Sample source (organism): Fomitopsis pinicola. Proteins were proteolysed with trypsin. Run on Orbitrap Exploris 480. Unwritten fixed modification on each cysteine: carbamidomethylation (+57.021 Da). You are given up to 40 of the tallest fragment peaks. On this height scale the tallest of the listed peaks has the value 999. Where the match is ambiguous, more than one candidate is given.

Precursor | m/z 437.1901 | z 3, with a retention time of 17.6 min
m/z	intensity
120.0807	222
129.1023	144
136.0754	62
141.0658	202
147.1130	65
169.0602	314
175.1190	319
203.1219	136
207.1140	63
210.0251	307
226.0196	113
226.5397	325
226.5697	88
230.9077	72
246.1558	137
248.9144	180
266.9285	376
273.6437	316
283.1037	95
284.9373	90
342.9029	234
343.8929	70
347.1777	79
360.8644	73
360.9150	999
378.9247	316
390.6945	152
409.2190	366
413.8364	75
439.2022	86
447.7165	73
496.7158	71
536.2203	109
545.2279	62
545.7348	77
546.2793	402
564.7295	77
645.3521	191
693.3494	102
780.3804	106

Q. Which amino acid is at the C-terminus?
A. Arginine (R).

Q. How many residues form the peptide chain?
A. Residues: 11.

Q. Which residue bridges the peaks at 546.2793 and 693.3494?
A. With a residue mass of 147.0684, phenylalanine (F) matches the gap of 147.0701.

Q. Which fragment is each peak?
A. 175.1190 [y_1 +R], 246.1558 [y_2 +A], 409.2190 [y_3 +Y], 546.2793 [y_4 +H], 273.6437 [y_4²⁺], 693.3494 [y_5 +F], 347.1777 [y_5²⁺], 780.3804 [y_6 +S], 390.6945 [y_6²⁺], 447.7165 [y_7²⁺ +N], 439.2022 [y_7-NH3²⁺], 496.7158 [y_8-NH3²⁺], 169.0602 [b_2-H2O], 283.1037 [b_3-H2O], 120.0807 [imm F], 136.0754 [imm Y]

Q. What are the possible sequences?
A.
- EGNDNSFHYAR [0.99]

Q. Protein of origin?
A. 1,4-alpha-glucan-branching enzyme (FOMPIDRAFT_61895, S8F0M0, Fomitopsis schrenkii), residues 537 to 547.